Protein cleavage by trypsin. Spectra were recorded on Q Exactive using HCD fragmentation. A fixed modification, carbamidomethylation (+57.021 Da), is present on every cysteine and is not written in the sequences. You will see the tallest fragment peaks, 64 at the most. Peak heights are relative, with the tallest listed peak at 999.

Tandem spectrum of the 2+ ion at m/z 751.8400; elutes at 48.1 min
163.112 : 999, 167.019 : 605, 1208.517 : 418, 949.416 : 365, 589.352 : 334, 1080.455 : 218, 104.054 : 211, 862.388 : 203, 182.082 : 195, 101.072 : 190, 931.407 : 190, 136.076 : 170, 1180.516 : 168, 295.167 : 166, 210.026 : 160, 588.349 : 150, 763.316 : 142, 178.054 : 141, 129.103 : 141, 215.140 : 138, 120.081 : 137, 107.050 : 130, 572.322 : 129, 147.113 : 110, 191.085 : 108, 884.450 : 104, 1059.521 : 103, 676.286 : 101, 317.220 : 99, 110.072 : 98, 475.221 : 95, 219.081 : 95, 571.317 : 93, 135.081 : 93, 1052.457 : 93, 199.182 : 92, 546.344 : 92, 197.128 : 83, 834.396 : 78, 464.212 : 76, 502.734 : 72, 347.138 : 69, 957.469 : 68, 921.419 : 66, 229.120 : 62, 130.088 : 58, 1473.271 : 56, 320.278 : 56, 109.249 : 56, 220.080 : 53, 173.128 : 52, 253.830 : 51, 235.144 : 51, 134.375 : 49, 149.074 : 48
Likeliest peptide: FCRPDSVSMQLY - very high
PTMs: only the fixed ones
Chemical formula: C65H99N17O20S2
Observed mass: 1501.665 Da
Peptide ends: one end was not made by the enzyme
Order not shown by the fragments: F1-R3, P4-D5
Fragment assignments:
- Q immonium, 101.072
- M immonium, 104.054
- F immonium, 120.081
- Y immonium, 136.076
- y1, 182.082
- y2, 295.167
- int SMQ, 347.138
- b3, 464.212
- b8++, 475.221
- b5, 676.286
- b6, 763.316
- a7, 834.396
- b7, 862.388
- a8, 921.419
- b8-H2O, 931.407
- b8, 949.416
- b9, 1080.455
- a10, 1180.516
- b10, 1208.517